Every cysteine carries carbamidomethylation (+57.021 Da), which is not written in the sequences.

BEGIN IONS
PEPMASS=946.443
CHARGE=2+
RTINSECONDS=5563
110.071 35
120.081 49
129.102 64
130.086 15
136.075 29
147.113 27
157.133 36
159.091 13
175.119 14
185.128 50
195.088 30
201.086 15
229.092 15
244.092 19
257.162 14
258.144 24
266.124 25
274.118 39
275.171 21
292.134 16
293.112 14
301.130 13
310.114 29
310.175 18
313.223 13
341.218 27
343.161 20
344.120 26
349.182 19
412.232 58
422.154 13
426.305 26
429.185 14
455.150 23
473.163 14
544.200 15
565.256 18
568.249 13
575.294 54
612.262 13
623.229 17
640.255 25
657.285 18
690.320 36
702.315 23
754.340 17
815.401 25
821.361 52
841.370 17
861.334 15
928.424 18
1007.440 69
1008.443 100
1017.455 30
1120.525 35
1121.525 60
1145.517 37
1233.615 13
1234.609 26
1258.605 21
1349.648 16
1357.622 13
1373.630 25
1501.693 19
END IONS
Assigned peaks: {"175.119": "y1 +R", "349.182": "y3 +SS", "565.256": "y5 +TD", "702.315": "y6 +H", "815.401": "y7 +I", "1017.455": "y9 +SD", "1145.517": "y10 +Q", "1258.605": "y11 +I", "1373.630": "y12 +D", "1501.693": "y13 +Q", "274.118": "b3-H2O", "343.161": "internal VQD", "110.071": "immonium H", "120.081": "immonium F"}
Best candidate: GSFVQDIQSDIHTDSSR
Estimated probability: 99%
PTMs: none
Molecular formula: C78H122N24O31
Calculated monoisotopic mass: 1890.8708 Da
Explained intensity: 22%
Bond coverage: 10 of 16
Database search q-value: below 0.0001
From protein: Acyl-CoA-binding domain-containing protein 5 (Acbd5, Q5XG73)
Order not shown by the fragments: G1-V4, S9-D10, T13-D14

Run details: Sample organism: Mus musculus. Proteolysis was carried out with trypsin. The peptide ions were fragmented by HCD; the mass spectrometer was Orbitrap Exploris 480.